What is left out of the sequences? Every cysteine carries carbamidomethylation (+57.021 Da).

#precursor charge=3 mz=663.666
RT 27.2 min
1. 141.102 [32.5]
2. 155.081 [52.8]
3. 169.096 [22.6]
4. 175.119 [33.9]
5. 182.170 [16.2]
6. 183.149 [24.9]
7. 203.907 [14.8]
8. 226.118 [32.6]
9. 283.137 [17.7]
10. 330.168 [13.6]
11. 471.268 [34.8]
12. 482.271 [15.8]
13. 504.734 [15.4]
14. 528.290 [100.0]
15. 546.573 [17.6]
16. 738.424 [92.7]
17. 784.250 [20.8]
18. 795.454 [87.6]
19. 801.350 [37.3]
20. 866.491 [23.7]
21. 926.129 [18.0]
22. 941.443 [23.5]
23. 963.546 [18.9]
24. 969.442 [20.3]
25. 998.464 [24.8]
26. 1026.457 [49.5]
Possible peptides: unknown

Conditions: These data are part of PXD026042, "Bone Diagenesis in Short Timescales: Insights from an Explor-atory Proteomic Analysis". Species of origin: Rattus rattus. Sample conditions: material: limb bone; extract: acid-insoluble guanidine hydrochloride extract. Proteolysis: trypsin. The instrument was Q Exactive HF.